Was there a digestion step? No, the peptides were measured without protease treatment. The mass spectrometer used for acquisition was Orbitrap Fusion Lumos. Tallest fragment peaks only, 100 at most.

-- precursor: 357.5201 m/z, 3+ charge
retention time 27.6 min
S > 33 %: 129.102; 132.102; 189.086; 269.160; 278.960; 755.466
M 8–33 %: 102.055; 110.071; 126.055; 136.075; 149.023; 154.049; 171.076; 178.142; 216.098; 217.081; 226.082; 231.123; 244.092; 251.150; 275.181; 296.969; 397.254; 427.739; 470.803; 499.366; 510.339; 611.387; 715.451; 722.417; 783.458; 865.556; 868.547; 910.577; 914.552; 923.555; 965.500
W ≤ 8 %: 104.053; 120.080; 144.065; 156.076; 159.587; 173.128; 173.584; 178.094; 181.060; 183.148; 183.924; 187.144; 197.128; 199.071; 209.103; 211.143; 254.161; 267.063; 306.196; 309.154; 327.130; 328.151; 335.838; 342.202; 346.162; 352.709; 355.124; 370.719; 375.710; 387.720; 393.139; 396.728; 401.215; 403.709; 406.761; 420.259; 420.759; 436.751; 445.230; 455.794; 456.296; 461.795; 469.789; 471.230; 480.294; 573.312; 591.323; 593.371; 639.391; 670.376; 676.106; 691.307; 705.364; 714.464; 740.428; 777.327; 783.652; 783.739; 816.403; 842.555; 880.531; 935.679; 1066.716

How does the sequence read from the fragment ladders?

The precursor ion (m/z 357.5201, charge 3+) has a neutral mass of 1069.538 Da.

We read the y series from the C-terminus, starting from water plus a proton (19.018):
y1 132.102: +113.084 = L/I
y2 269.160: +137.058 = H
y3 397.254: +128.094 = K
y4 510.339: +113.085 = L/I
y5 611.387: +101.048 = T
y6 740.428: +129.041 = E
The gap from the last y ion to the whole peptide (MH+) is 330.12, which corresponds to an open gap

What the steps support is [gap 330.12]ETLKHL; they leave the rest open. Any L could be I.

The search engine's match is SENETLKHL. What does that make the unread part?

The gap of 330.12 is SEN, calculated 330.118.
Total: 1069.540 Da calculated, 1069.538 Da from the precursor.

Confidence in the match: 0.99
Labelled peaks: 132.102: y1, 269.160: y2, 397.254: y3, 510.339: y4, 611.387: y5, 306.196: y5(2+), 740.428: y6, 370.719: y6(2+), 427.739: y7(2+), 217.081: b2, 251.150: y2-18, 593.371: y5-18, 722.417: y6-18, 965.500: y8-18, 199.071: b2-18, 189.086: a2, 480.294: internal TLKH, 102.055: immonium E, 110.071: immonium H